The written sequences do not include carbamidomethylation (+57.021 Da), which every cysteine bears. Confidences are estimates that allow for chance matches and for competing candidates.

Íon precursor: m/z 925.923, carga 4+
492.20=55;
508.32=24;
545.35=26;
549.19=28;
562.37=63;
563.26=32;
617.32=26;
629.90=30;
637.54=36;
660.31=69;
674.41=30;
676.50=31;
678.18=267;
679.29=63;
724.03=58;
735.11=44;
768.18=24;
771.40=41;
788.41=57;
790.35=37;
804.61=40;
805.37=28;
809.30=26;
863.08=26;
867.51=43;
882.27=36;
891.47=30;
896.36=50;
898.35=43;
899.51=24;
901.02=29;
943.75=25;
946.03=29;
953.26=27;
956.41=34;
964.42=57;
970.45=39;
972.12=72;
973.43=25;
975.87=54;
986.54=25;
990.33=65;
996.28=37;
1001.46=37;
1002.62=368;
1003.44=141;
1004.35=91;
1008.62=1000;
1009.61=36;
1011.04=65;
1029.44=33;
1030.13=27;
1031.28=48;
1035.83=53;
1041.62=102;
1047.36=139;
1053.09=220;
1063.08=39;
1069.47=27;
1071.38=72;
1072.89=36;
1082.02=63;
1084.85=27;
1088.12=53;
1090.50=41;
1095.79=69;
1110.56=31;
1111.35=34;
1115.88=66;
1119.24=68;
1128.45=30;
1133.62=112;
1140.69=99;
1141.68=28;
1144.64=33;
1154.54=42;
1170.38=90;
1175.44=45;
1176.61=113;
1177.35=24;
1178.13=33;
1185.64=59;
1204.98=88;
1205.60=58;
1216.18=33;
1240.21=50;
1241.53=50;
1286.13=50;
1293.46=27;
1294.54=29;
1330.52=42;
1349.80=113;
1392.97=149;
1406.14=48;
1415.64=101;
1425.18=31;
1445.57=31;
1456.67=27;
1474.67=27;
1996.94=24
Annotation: 545.35 = y4; 674.41 = y5; 788.41 = y6; 1008.62 = y25+++; 1041.62 = y26+++; 678.18 = b6; 1082.02 = b19++; 1204.98 = b21++; 1392.97 = b24++; 1456.67 = b25++; 1133.62 = b29+++; 660.31 = b6-H2O; 679.29 = b6 M+1
Peptide call: ADKTYVPPPFSQDLFTFHADMCQSQNEELQR via the M+1 peak (tentative); else ADKTYVPPPFSQDLFTFHADMCQ(+0.98)SQNEELQR (speculative)
Precursor neutral mass: 3699.663 Da (M+1 peak)

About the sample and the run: Sample source (organism): Homo sapiens. Plasma proteomics of human participants challenged with wild-type toxigenic or toxin-negative Salmonella Typhi, compared with uninfected baseline samples. The study asks which host proteins are released in response to typhoid toxin during bacteraemia. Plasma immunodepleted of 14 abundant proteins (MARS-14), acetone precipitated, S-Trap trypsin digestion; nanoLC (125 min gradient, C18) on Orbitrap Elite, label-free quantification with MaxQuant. Recorded for this sample: material: blood plasma, immunodepleted of 14 abundant proteins. The digestion used trypsin. How were the spectra acquired? On LTQ Orbitrap Elite, using CID. Fragment masses are of low resolution, good to about 0.5 m/z.